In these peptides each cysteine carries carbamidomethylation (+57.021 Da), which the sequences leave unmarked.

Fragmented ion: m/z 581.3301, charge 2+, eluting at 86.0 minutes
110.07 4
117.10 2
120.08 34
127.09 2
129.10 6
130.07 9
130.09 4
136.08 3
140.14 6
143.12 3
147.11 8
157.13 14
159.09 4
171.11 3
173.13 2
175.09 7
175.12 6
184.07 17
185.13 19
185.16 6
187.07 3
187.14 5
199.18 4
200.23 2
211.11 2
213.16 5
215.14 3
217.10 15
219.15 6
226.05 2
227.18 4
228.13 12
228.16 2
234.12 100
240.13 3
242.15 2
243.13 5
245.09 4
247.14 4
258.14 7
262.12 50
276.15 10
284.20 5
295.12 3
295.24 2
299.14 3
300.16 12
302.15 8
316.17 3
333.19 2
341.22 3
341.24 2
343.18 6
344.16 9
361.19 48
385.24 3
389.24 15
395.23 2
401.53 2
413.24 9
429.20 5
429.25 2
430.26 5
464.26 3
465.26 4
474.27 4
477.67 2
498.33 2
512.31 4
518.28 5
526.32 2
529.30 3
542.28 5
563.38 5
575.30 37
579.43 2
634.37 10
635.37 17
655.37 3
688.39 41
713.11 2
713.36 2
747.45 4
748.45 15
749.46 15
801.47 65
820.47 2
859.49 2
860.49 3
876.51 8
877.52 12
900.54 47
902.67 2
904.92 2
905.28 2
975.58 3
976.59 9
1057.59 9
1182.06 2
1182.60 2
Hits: {"NFVLLGELEK": "very strong, 99%"}
Chemical formula: C54H88N12O16 | Precursor error: +1.3 ppm | Intensity explained: 62% | Precursor neutral mass: 1160.646 Da
Annotation: 234.12 [a2] | 801.47 [y7] | 262.12 [b2] | 361.19 [b3] | 900.54 [y8] | 688.39 [y6] | 575.30 [y5] | 120.08 [Imm-F] | 389.24 [y3] | 300.16 [int(LGE)] | 276.15 [y2] | 413.24 [int(LLGE)] | 344.16 [b3-NH3] | 147.11 [y1] | 258.14 [y2-H2O] | 129.10 [y1-H2O] | 219.15 [int(FV-CO)] | 185.16 [int(VL-CO)] | 343.18 [b3-H2O] | 243.13 [int(EL)] | 518.28 [y4] | 429.20 [int(GELE)] | 213.16 [int(VL)] | 474.27 [b4] | 199.18 [int(LL-CO)] | 247.14 [int(FV)] | 227.18 [int(LL)] | 130.09 [y1-NH3] | 245.09 [b2-NH3] | 187.07 [int(GE)] | 143.12 [int(LG-CO)] | 171.11 [int(LG)] | 215.14 [int(EL-CO)] | 333.19 [a3]
Probable second peptide in the scan: AIVQLGLAAFR [z=2] - 175.12 [y1] | 185.13 [b2] | 284.20 [b3] | 464.26 [y4] | 634.37 [y6] | 747.45 [y7]

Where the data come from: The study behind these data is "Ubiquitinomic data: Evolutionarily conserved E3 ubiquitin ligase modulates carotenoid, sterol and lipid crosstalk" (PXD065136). Taxonomy: Phaffia rhodozyma. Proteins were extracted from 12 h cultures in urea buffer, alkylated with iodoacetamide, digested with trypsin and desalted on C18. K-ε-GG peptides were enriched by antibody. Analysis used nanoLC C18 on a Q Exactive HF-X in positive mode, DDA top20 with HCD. Recorded for this sample: strain: CBS 6938; material: cells; time: 12 h culture; extract: K-ε-GG ubiquitin remnant peptide enrichment. The peptides come from proteins digested with trypsin. Precursors were fragmented using HCD; instrument: Q Exactive HF-X.